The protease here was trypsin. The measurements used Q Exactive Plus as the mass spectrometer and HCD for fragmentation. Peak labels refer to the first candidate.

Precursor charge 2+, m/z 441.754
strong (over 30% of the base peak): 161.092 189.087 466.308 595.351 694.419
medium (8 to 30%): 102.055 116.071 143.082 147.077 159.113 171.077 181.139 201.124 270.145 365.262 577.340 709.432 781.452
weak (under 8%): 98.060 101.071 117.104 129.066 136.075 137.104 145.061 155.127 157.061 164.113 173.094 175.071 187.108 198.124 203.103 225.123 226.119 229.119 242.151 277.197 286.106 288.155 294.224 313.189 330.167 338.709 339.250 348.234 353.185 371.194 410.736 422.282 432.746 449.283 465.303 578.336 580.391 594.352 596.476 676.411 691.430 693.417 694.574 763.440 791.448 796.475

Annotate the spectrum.
181.139	y1
294.224	y2
365.262	y3
466.308	y4
595.351	y5
694.419	y6
781.452	y7
189.087	b2
288.155	b3
164.113	y1-NH3
277.197	y2-NH3
348.234	y3-NH3
449.283	y4-NH3
577.340	y5-H2O
676.411	y6-H2O
338.709	y6-H2O++
763.440	y7-H2O
171.077	b2-H2O
270.145	b3-H2O
161.092	a2
432.746	prec-H2O++
159.113	internal SV-CO
173.094	internal TA
187.108	internal SV
201.124	internal VE-CO
229.119	internal VE
330.167	internal VET
102.055	Imm-E

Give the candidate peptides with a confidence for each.
TSVETALR(+6) (confident, 99%)

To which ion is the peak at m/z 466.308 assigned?
The identity of the m/z 466.308 peak is y4: the last 4 residues (TALR), charge 1+.

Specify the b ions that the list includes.
b2 and b3.

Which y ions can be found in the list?
y1, y2, y3, y4, y5, y6 and y7.

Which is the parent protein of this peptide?
F-actin-capping protein subunit alpha-2 (CAPZA2, P47755), residues 122 to 129.